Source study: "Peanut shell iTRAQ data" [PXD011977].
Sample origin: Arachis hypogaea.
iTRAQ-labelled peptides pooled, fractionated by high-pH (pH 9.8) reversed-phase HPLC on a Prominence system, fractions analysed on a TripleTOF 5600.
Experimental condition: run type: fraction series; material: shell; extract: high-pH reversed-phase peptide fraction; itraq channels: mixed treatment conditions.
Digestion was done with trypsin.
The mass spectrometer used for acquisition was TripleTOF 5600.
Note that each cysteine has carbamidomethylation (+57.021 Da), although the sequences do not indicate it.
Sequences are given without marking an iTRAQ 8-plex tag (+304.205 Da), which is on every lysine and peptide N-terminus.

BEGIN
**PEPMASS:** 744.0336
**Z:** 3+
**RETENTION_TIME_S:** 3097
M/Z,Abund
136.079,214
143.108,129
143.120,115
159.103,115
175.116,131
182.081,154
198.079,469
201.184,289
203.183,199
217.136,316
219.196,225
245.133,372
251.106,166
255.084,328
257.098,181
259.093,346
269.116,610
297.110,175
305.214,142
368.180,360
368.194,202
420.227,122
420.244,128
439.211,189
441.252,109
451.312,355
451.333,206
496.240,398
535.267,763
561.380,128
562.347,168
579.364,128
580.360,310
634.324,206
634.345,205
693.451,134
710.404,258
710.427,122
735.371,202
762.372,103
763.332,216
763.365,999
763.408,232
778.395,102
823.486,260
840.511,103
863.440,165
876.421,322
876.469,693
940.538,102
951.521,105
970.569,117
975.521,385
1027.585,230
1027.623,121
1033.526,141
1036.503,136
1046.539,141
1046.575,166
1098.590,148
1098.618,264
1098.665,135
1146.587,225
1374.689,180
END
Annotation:
182.081	y(1) +Y
297.110	y(2) +D
420.244	b(1) +D
535.267	b(2) +D
634.345	b(3) +V
763.365	b(4) +E
876.469	b(5) +L
975.521	b(6) +V
1046.575	b(7) +A
1374.689	b(10) +VND
136.079	Imm-Y
305.214	cleaved tag
Suggested sequence: DDVELVAVNDPFITTDY, 99%
Modified residues: only the fixed ones
Molecular formula: C93[13C]7H152N21[15N]O35
Backbone bonds with an ion: 10 of 16
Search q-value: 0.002
Measured neutral mass: 2229.079 Da
Order not shown by the fragments: V8-D10, P11-T15